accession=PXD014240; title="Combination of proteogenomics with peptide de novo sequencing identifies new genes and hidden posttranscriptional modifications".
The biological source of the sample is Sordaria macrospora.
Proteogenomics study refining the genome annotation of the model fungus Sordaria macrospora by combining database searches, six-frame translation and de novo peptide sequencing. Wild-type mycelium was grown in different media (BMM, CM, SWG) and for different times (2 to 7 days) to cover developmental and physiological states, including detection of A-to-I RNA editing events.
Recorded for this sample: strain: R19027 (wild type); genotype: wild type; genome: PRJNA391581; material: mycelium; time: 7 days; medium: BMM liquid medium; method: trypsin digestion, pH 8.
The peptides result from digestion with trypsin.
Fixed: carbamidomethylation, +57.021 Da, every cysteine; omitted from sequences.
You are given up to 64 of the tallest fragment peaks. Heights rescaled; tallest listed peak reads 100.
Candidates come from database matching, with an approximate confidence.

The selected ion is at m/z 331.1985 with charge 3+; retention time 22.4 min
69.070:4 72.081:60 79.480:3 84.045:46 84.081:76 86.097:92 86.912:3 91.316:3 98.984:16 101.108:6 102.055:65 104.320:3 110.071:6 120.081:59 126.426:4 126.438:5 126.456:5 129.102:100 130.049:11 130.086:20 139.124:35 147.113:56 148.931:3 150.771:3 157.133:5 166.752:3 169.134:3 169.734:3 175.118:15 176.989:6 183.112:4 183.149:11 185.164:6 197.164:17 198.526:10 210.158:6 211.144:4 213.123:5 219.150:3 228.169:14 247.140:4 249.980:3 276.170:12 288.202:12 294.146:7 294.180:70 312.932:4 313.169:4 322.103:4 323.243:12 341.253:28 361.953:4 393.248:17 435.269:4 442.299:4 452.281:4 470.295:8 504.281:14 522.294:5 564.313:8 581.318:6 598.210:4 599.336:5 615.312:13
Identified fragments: y1+ = 147.11; y2+ = 294.18; y3+ = 393.25; y4+ = 522.29; b2+ = 228.17; b3+ = 341.25; b4+ = 470.30; b5+ = 599.34; y1-H2O+ = 129.10; y1-NH3+ = 130.09; y2-H2O+ = 276.17; y4-H2O+ = 504.28; b2-H2O+ = 210.16; b2-NH3+ = 211.14; b3-H2O+ = 323.24; b4-H2O+ = 452.28; a1+ = 101.11; a4+ = 442.30; immonium V = 72.08; immonium E-H2O = 84.05; immonium K-NH3 = 84.08; immonium L/I = 86.10; immonium E = 102.06; immonium F = 120.08
Matches: {"KVIEEVFK": "99%"}
Molecular formula: C47H78N10O13 | Share of listed intensity explained: 74% | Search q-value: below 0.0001 | Neutral mass: 990.574 Da